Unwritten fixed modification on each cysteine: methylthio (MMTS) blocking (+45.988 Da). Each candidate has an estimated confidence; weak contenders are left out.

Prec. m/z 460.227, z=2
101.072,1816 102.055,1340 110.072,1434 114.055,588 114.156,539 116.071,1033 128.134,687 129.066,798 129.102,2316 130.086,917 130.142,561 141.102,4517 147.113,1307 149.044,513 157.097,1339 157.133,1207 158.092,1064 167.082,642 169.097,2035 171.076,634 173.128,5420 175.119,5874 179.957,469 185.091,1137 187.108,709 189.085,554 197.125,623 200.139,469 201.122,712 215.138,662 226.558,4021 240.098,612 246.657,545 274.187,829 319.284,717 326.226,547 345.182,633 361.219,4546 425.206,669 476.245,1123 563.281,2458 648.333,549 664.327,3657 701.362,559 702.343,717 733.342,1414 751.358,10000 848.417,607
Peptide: APSTSDSVR
Match probability: 99%
Molecular formula: C36H62N12O16
Cleavages seen: 8 of 8
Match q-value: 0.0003
Taxon: Homo sapiens
Fragment assignments:
141.102: a2
157.097: int(PS-CO)
158.092: y1-NH3
167.082: int(PS-H2O)
169.097: b2
171.076: int(ST-H2O)
175.119: y1
185.091: int(PS)
187.108: int(SV)
189.085: int(ST)
274.187: y2
361.219: y3
476.245: y4
563.281: y5
664.327: y6
733.342: y7-H2O
751.358: y7
848.417: y8

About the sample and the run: Source organism: Homo sapiens. The sample: strain: HEK293T; material: peroxisome immunoprecipitate; extract: anti-HA immunoprecipitation (PEROXO-IP); pool: Control-PEROXO and HA-PEROXO cells combined, high pH fractionated. The protein sample was treated with trypsin for digestion. Instrument used: Q Exactive HF-X.